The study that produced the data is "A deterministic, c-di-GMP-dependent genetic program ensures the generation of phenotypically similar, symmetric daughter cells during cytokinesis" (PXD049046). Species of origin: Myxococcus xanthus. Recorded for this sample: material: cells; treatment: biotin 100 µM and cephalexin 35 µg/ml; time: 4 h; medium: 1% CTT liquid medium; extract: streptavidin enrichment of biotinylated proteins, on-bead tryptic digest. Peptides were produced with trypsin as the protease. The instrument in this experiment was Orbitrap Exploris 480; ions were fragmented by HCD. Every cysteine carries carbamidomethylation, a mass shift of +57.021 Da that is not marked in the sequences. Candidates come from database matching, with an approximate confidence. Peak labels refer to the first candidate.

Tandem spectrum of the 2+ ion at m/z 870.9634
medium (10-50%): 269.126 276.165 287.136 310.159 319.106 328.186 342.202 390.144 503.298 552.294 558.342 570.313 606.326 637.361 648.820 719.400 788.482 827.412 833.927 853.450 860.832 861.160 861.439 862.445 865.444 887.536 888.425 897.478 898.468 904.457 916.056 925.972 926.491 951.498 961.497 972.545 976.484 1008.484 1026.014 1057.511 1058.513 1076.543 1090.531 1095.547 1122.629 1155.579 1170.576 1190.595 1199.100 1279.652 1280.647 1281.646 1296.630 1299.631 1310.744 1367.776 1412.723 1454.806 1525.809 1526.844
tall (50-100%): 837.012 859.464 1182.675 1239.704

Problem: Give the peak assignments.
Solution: 276.165 y2, 503.298 y4, 859.464 y7, 972.545 y8, 1182.675 y10, 1239.704 y11, 1310.744 y12, 1367.776 y13, 1454.806 y14, 1525.809 y15, 287.136 b3, 719.400 y14-NH3^2, 269.126 b3-H2O, 865.444 b10-NH3, 862.445 prec-NH3^2

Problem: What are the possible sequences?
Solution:
  SQASGAGPLIQVENITR - almost certain